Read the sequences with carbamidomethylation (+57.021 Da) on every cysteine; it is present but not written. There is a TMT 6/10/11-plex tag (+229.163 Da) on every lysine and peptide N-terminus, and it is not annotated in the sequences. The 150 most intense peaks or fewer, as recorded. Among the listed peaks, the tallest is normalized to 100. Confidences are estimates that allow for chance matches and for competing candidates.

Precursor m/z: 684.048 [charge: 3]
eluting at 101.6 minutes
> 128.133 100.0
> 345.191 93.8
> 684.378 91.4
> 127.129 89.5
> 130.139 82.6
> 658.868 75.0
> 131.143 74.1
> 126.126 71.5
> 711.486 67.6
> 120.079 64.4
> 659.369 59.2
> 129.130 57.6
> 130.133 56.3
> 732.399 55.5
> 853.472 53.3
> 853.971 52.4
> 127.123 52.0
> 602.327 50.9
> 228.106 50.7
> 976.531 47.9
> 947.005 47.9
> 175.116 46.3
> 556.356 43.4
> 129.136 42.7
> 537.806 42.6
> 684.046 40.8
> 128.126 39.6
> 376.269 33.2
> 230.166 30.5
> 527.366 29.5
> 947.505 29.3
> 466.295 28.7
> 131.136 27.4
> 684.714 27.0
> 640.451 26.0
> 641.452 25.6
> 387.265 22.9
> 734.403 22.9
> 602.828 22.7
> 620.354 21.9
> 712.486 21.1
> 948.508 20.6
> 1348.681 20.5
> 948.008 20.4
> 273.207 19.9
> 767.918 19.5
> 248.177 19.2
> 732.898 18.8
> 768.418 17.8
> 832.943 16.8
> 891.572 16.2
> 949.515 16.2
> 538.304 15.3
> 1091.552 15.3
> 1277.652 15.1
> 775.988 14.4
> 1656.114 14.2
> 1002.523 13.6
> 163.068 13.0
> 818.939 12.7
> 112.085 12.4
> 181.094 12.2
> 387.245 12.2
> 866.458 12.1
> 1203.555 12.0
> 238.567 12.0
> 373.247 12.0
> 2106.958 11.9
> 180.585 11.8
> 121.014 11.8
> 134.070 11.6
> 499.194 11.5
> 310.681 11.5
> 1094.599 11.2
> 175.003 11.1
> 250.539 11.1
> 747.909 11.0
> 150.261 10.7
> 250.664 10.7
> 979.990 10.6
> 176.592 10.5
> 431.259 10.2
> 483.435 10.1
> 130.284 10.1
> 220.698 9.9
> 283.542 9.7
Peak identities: 112.085: immonium R-NH3 | 120.079: immonium F | 126.126: tag reporter | 127.123: tag reporter | 127.129: tag reporter | 128.126: tag reporter | 128.133: tag reporter | 129.130: tag reporter | 129.136: tag reporter | 130.133: tag reporter | 130.139: tag reporter | 131.136: tag reporter | 131.143: tag reporter | 175.116: y1 | 230.166: whole tag | 345.191: b1 | 387.245: b3^2 | 387.265: y3 | 537.806: b6^2 | 538.304: b6^2+i | 602.327: b7^2 | 602.828: b7^2+i | 658.868: b8^2 | 659.369: b8^2+i | 684.046: prec^3 | 684.378: prec^3+i | 684.714: prec^3+2i | 732.399: b9^2 | 732.898: b9^2+i | 734.403: y6 | 767.918: b10^2 | 768.418: b10^2+i | 853.472: y13^2 | 853.971: y13^2+i | 976.531: y8 | 1091.552: y9 | 1277.652: y11 | 1348.681: y12
Sequence: N[Deamidated]KASVDELFAEIVR
How sure: 99%
Modifications: deamidation on N1 | Molecular formula: C86[13C]8H154N20[15N]2O28 | Monoisotopic mass: 2049.1512 Da | From protein: Ras-related protein Rap-2b (Rap2b, P61226) | Location: 149-162 | Residues the ladder does not order: S4-V5, I12-V13

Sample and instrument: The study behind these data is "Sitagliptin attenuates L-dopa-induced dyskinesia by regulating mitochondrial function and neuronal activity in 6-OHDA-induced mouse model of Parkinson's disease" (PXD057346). Derived from Mus musculus. Conditions of this sample: run type: fraction series; material: striatum; mixed conditions: vehicle + L-dopa and sitagliptin + L-dopa; fraction: fraction 05. Proteolytic enzyme: trypsin. Instrument used: Orbitrap Exploris 240. Fragmentation used: HCD.